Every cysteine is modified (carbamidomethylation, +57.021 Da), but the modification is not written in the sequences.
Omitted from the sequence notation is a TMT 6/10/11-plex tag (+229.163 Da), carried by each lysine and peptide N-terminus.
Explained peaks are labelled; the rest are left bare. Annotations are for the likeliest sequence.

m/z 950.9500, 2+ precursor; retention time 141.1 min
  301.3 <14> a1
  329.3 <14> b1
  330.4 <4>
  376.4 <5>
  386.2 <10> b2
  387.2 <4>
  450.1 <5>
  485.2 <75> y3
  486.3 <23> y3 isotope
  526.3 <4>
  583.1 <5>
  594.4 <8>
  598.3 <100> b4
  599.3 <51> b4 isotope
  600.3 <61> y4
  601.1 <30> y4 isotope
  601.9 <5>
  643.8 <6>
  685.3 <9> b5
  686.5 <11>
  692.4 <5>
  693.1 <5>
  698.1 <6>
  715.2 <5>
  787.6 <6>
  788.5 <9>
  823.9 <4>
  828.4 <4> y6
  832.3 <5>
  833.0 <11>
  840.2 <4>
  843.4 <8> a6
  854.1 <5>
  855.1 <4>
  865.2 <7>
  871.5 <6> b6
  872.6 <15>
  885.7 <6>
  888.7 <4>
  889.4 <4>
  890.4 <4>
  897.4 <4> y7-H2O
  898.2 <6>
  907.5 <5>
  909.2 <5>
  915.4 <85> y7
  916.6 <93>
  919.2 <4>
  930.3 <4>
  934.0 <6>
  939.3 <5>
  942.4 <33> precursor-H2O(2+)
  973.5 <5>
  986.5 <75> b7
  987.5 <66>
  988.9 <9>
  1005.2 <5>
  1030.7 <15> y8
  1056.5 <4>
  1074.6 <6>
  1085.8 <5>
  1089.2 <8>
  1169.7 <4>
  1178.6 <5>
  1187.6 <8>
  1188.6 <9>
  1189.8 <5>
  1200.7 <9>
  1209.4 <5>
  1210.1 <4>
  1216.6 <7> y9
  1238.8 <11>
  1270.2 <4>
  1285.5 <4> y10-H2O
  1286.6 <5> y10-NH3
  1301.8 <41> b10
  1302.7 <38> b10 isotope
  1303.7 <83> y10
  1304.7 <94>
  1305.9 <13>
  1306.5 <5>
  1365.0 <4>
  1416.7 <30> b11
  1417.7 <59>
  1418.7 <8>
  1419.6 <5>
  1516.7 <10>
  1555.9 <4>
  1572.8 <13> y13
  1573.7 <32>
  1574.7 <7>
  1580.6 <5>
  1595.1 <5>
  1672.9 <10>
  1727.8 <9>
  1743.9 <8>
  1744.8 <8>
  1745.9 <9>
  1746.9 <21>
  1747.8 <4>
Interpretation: VGPDSWDSLDDYFR
P(correct): 99%
Mods: only the fixed ones
Elemental formula: C83[13C]4H122N19[15N]O28
Calculated monoisotopic mass: 1899.8842 Da
Backbone bonds with an ion: 9 of 13
From protein: EF-hand domain-containing protein (PAPYR_5839, A0ABQ8UKG3)
Residues: 369-382
Measured neutral mass: 1899.885 Da
Residues whose order the peaks leave open: P3-D4, L9-D10, Y12-R14

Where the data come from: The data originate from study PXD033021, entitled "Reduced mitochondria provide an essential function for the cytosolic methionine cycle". Organism of origin: Paratrimastix pyriformis. Proteolysis: trypsin. The peptide ions were fragmented by CID; the mass spectrometer was Orbitrap Fusion. The fragment scans are low resolution (about ±0.5 m/z).